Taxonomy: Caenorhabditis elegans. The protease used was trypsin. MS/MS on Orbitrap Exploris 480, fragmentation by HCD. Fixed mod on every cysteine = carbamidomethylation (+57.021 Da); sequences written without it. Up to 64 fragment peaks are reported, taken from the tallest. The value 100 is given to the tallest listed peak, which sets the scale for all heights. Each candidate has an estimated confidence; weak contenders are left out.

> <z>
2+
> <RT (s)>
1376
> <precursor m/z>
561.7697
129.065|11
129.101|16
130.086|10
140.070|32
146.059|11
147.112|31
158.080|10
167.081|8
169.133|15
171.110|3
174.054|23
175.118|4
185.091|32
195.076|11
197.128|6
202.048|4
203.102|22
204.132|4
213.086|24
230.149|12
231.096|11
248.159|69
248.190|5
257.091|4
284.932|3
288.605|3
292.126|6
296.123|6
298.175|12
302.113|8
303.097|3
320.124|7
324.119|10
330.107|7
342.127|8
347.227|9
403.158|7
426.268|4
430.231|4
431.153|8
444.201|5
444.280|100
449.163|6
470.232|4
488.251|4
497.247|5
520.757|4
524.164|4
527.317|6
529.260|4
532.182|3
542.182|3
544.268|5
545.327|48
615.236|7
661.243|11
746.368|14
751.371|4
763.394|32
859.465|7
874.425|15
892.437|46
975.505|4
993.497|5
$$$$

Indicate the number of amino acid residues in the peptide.
Residue count: 9.

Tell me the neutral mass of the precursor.
The expression (m/z − 1.00728) × 2 evaluates to 1121.525 Da.

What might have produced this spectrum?
- ETEW(+31.99)TPVTK [90%]

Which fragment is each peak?
y1 147.11, y2 248.16, y3 347.23, y4 444.28, y5 545.33, y6 763.39, y7 892.44, y8^2 497.25, b2 231.10, y1-H2O 129.10, y1-NH3 130.09, y2-H2O 230.15, y4-H2O 426.27, y5-H2O 527.32, y6-NH3 746.37, y7-H2O 874.43, b2-H2O 213.09, b3-H2O 342.13, b5-H2O 661.24, a2 203.10, PV-CO internal 169.13, PV internal 197.13, W(+31.99)T-CO internal 292.13, TPV internal 298.18, W(+31.99)T-H2O internal 302.11, W(+31.99)T internal 320.12, TEW(+31.99)-H2O internal 431.15, TEW(+31.99) internal 449.16

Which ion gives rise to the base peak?
It is y4 at m/z 444.280: the last 4 residues (PVTK), charge 1+.

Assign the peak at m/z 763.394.
The peak at m/z 763.394 belongs to y6, i.e. the last 6 residues (WTPVTK), charge 1+.